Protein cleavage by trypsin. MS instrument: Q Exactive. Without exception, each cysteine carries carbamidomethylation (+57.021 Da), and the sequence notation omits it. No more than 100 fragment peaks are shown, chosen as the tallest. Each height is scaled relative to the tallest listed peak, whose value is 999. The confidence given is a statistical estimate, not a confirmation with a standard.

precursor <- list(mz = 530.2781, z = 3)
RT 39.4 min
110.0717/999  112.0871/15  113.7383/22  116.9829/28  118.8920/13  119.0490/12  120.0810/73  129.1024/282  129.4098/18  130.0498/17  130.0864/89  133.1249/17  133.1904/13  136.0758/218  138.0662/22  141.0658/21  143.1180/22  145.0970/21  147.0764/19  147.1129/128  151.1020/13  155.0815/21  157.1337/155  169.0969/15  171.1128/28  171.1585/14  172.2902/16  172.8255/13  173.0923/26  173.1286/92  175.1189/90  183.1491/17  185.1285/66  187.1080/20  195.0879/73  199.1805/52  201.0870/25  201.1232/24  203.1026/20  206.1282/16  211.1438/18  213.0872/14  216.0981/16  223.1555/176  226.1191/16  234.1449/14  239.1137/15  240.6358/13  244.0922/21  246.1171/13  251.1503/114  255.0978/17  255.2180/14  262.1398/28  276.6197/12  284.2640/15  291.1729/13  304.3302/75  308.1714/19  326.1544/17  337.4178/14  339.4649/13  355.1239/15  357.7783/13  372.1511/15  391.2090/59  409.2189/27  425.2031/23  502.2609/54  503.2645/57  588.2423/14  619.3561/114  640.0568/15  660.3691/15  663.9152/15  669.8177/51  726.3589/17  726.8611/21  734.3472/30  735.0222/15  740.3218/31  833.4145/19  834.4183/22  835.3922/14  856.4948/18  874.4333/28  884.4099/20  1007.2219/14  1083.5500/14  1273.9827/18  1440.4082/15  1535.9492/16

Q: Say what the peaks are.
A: {"147.11": "y1 +K", "262.14": "y2 +N[Deamidated]", "425.20": "y3 +Y", "734.35": "y6 +ATH", "833.41": "y7 +V", "1083.55": "y9 +LH", "195.09": "b2 +HG", "308.17": "b3 +L", "409.22": "b4 +T", "619.36": "b6 +PL", "129.10": "y1-H2O", "130.09": "y1-NH3", "391.21": "b4-H2O", "143.12": "internal GL-CO", "145.10": "internal AT-CO", "155.08": "internal AT-H2O", "171.11": "internal GL", "173.09": "internal AT", "183.15": "internal PL-CO", "211.14": "internal PL", "223.16": "internal LH-CO", "239.11": "internal TH", "251.15": "internal LH", "110.07": "Imm-H", "136.08": "Imm-Y"}

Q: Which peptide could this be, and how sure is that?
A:
1) HGLTPLHVATHYN[Deamidated]K | 99%

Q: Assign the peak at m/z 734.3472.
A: You are looking at y6 at m/z 734.3472, which corresponds to the last 6 residues (ATHYNK), charge 1+.

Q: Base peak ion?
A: The peak at m/z 110.0717 belongs to Imm-H, i.e. the immonium ion of histidine.

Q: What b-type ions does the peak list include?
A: b2, b3, b4 and b6.

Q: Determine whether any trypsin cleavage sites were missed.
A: No missed sites.